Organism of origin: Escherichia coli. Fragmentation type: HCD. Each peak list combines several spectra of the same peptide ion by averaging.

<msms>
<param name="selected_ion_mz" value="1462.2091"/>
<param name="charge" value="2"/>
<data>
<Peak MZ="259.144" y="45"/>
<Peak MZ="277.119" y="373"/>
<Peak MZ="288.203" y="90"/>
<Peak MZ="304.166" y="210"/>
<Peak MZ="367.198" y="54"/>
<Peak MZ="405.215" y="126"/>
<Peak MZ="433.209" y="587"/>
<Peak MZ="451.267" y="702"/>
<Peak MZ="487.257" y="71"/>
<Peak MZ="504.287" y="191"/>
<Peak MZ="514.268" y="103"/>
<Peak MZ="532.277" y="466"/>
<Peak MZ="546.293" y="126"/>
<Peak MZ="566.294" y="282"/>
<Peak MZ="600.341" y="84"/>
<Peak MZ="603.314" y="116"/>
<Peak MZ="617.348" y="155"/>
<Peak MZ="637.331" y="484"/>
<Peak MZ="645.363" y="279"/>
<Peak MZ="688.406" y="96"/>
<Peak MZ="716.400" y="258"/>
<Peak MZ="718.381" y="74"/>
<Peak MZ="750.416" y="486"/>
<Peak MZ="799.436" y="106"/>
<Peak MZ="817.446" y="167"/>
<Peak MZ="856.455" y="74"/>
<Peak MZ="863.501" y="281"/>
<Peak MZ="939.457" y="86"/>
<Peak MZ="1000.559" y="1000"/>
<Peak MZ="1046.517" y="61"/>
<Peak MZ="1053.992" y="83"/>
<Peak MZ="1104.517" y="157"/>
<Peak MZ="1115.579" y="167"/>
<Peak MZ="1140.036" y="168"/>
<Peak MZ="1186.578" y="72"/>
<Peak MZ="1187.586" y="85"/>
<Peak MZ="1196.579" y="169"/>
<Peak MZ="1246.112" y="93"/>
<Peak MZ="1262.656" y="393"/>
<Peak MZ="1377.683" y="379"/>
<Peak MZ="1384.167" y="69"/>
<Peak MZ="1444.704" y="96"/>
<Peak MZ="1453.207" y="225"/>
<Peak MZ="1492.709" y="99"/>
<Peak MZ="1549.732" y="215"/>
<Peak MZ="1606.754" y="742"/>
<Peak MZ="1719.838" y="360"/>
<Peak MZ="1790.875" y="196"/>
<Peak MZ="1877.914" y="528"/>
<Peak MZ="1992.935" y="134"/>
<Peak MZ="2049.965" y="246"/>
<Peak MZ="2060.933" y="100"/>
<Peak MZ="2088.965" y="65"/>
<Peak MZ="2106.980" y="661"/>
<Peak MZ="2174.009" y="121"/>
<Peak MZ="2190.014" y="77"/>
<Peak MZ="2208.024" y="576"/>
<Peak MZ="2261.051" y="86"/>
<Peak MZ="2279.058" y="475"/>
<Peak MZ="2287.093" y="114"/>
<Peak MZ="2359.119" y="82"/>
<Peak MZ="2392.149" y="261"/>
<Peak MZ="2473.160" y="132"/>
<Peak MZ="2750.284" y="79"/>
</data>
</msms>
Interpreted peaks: int(FE) = 277.119; y2 = 288.203; b3 = 304.166; a4 = 405.215; b4 = 433.209; y3 = 451.267; a5 = 504.287; b5-H2O = 514.268; b5 = 532.277; y4 = 566.294; y5 = 637.331; b6 = 645.363; a7 = 688.406; b7 = 716.400; y6 = 750.416; b8-H2O = 799.436; b8 = 817.446; b9-H2O = 856.455; y7 = 863.501; y17++ = 939.457; y8 = 1000.559; b11 = 1046.517; y20++ = 1053.992; y21++ = 1104.517; y9 = 1115.579; y22++ = 1140.036; b13-H2O = 1186.578; b13-H2O iso1 = 1187.586; y23++ = 1196.579; y24++ = 1246.112; y10 = 1262.656; y11 = 1377.683; y26++ = 1384.167; parent-H2O++ = 1453.207; y12 = 1492.709; y13 = 1549.732; y14 = 1606.754; y15 = 1719.838; y16 = 1790.875; y17 = 1877.914; y18 = 1992.935; y19 = 2049.965; b21 = 2060.933; y20-H2O = 2088.965; y20 = 2106.980; b22 = 2174.009; y21-H2O = 2190.014; y21 = 2208.024; y22-H2O = 2261.051; y22 = 2279.058; b23 = 2287.093; y23 = 2392.149; b25 = 2473.160; y26-NH3 = 2750.284
Sequence: GVFEVLATGGDSALGGDDFDHLLADYIR
ID confidence: firm
Modified residues: none | Elemental formula: C130H195N33O44 | Calculated mass: 2922.4036 Da | Share of listed intensity explained: 94% | Bonds covered: 25 of 27 | Species: Escherichia coli | Residues the ladder does not order: G1-V2, I27-R28